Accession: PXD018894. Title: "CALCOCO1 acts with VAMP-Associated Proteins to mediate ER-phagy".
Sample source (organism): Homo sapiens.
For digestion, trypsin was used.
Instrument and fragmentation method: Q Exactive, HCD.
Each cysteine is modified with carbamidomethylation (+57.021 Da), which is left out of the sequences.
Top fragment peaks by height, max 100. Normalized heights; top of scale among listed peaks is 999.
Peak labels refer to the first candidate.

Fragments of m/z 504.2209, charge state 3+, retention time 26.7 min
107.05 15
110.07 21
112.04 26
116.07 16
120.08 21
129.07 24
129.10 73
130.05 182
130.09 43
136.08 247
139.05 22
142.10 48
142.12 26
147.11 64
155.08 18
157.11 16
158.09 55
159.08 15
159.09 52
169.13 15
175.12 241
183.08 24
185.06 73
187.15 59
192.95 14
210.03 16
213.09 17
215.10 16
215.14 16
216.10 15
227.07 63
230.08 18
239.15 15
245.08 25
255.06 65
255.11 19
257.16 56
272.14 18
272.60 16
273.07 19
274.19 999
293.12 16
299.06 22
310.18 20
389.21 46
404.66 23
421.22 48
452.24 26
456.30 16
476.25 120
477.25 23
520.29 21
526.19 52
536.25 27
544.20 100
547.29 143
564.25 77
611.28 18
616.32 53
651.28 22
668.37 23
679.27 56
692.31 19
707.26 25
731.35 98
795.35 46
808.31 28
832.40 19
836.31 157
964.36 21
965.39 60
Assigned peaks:
ion	m/z
y_1	175.12
y_2	274.19
y_3	389.21
y_4	476.25
y_7	795.35
y_1-H2O	157.11
y_1-NH3	158.09
y_2-NH3	257.16
b_2-CH4SO	155.08
immonium F	120.08
Peptide candidates:
1. M[Oxidation]ASPPESDGFSDVR: good
Modified residues: oxidation on M1; Protein match: Insulin receptor substrate 1 (IRS1, P35568)